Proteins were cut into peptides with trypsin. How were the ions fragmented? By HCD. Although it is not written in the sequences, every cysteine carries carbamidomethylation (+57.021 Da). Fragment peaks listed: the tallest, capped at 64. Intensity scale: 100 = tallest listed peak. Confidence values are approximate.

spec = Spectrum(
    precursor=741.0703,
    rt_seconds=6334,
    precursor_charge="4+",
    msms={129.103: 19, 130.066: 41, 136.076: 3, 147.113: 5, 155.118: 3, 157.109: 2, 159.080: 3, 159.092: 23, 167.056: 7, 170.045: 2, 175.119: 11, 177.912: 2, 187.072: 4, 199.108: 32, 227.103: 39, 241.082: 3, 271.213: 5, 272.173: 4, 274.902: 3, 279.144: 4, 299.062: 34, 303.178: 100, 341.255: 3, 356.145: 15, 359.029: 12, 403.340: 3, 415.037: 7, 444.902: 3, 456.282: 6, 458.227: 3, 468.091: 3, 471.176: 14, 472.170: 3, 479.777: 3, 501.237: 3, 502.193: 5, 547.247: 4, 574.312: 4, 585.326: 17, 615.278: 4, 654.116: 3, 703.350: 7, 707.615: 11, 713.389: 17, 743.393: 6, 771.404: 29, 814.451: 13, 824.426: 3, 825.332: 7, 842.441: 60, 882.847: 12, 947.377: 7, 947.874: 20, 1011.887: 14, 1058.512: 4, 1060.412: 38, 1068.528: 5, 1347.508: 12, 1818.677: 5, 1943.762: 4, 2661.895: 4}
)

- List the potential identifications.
    KVIDEWAPEEDGEEEEEEDERDQR - 99%

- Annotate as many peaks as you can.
  157.11: y1-H2O; 159.09: imm. W; 175.12: y1; 187.07: internal GE; 199.11: internal PE-CO; 227.10: internal PE; 279.14: y4-NH3²⁺; 303.18: y2; 341.26: b3; 356.15: internal PEE; 456.28: b4; 471.18: internal PEED; 502.19: internal DEWA; 574.31: y4; 585.33: b5; 703.35: y5; 771.40: b6; 814.45: a7; 824.43: b7-H2O; 825.33: y13²⁺; 842.44: b7; 882.85: y14²⁺; 1011.89: y16²⁺; 1060.41: y17²⁺; 1068.53: b9

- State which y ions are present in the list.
  y1, y2, y4, y5, y13, y14, y16 and y17.

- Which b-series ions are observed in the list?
  b3, b4, b5, b6, b7 and b9.

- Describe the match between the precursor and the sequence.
  A theoretical m/z of 741.0681 puts the error at +3.0 ppm.